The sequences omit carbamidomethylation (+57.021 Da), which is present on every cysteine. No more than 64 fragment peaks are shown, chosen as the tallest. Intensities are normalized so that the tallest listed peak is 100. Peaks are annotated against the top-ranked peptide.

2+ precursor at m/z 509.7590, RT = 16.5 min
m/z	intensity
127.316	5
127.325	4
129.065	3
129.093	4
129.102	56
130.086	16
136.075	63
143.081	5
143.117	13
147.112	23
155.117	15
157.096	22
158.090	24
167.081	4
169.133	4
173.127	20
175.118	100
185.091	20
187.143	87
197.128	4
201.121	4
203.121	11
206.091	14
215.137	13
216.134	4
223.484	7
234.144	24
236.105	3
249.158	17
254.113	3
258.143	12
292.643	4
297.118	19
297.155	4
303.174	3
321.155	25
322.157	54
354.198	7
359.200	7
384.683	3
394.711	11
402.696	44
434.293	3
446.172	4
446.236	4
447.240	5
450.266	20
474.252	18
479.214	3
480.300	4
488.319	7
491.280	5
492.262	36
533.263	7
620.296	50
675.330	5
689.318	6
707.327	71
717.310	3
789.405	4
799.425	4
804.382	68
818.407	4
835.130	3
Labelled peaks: y1 at 175.118 | y3 at 359.200 | y4 at 446.236 | y5 at 533.263 | y6 at 620.296 | y7 at 707.327 | y8 at 804.382 | y8++ at 402.696 | b2 at 215.137 | y1-NH3 at 158.090 | y7-H2O at 689.318 | b2-H2O at 197.128 | a2 at 187.143 | int. PS-CO at 157.096 | int. PS-H2O at 167.081 | int. PS at 185.091
Best match: TLPSSSSPSR (0.99)
PTMs: none
Calculated monoisotopic mass: 1017.5091 Da
Matched intensity: 47%
Cleavages seen: 7 of 9
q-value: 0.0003
Taxon: Mus musculus

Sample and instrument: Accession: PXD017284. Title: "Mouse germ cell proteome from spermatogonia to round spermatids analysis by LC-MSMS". The sample comes from Mus musculus. Conditions of this sample: material: male germ cells; fraction: fraction 2. Peptides were produced with trypsin as the protease. Mass spectrometer: Q Exactive HF. Fragmentation method: HCD.